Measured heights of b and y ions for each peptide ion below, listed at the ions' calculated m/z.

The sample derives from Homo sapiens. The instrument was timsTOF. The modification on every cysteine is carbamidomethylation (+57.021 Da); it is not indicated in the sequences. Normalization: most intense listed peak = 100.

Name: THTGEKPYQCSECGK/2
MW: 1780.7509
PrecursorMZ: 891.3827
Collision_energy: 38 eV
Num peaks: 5
340.162 100 b3
526.226 94 b5
654.321 84 b6
1042.495 28 b9
1128.445 61 y9

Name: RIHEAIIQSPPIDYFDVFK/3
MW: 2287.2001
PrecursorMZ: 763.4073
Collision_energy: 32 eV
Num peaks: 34
294.181 27 y2
304.169 51 b5²⁺
360.711 48 b6²⁺
393.250 27 y3
417.253 48 b7²⁺
481.283 79 b8²⁺
524.799 100 b9²⁺
536.294 17 b4
572.290 32 y9²⁺
573.325 13 b10²⁺
607.331 32 b5
620.816 97 y10²⁺
621.851 24 b11²⁺
655.345 14 y5
664.332 65 y11²⁺
678.393 42 b12²⁺
720.415 17 b6
728.361 29 y12²⁺
735.907 22 b13²⁺
784.903 27 y13²⁺
817.438 26 b14²⁺
818.408 11 y6
833.499 34 b7
933.435 42 y7
948.486 19 b16²⁺
961.558 14 b8
998.020 37 b17²⁺
1046.519 12 y8
1048.590 82 b9
1071.555 25 b18²⁺
1143.572 26 y9
1240.625 46 y10
1327.657 31 y11
1455.715 15 y12

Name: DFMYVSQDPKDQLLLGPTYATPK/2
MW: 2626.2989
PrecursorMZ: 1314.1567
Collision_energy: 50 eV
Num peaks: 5
656.275 78 b5
834.436 95 y8
871.365 47 b7
1060.604 100 y10
1301.746 67 y12

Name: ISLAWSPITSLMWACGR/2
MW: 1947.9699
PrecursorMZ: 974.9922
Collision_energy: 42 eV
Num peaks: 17
314.207 23 b3
392.171 33 y3
463.208 18 y4
571.324 24 b5
649.287 23 y5
658.356 100 b6
755.409 28 b7
780.328 17 y6
868.493 21 b8
893.412 23 y7
980.444 33 y8
1081.492 13 y9
1169.656 26 b11
1194.576 23 y10
1291.629 16 y11
1378.661 22 y12
1564.740 24 y13

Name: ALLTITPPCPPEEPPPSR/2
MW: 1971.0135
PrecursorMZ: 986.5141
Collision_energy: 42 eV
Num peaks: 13
298.213 45 b3
399.260 90 b4
456.257 57 y4
512.344 39 b5
553.309 78 y5
613.392 37 b6
682.352 46 y6
710.445 100 b7
908.447 30 y8
1005.500 29 y9
1262.583 44 y11
1359.636 36 y12
1460.684 23 y13

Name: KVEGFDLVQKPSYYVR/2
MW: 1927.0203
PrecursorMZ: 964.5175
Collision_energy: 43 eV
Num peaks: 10
561.303 78 b5
676.330 89 b6
789.414 52 b7
888.483 54 b8
912.494 60 y7
1016.541 54 b9
1040.552 83 y8
1139.621 100 y9
1144.636 68 b10
1252.705 92 y10

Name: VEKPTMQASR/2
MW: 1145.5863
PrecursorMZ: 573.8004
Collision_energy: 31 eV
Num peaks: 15
229.118 15 b2
262.151 12 y2
333.188 7 y3
357.213 12 b3
454.266 12 b4
461.247 10 y4
555.314 7 b5
592.287 13 y5
686.354 6 b6
693.335 39 y6
790.388 100 y7
814.413 9 b7
885.450 6 b8
918.483 9 y8
1047.525 8 y9

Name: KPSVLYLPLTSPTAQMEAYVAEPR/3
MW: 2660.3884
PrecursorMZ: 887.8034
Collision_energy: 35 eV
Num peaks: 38
272.172 51 y2
401.214 26 y3
403.214 47 y7²⁺
472.251 40 y4
533.255 34 y9²⁺
571.320 31 y5
597.285 53 y10²⁺
688.403 27 b6
699.406 50 b13²⁺
731.853 42 y13²⁺
734.383 63 y6
734.924 100 b14²⁺
775.369 49 y14²⁺
798.953 46 b15²⁺
801.487 53 b7
805.420 33 y7
825.893 45 y15²⁺
864.474 51 b16²⁺
882.435 56 y16²⁺
928.995 31 b17²⁺
930.962 56 y17²⁺
934.463 60 y8
964.514 35 b18²⁺
1011.624 46 b9
1046.045 51 b19²⁺
1065.503 18 y9
1095.579 42 b20²⁺
1112.671 20 b10
1131.098 55 b21²⁺
1193.562 22 y10
1195.619 31 b22²⁺
1199.703 29 b11
1264.599 12 y11
1365.647 32 y12
1397.804 23 b13
1462.699 18 y13
1549.732 22 y14
1650.779 41 y15

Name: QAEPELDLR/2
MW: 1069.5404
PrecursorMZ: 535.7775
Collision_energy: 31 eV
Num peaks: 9
288.203 46 y2
329.146 42 b3
403.230 25 y3
516.314 28 y4
645.357 9 y5
668.325 16 b6
742.409 100 y6
871.452 14 y7
942.489 9 y8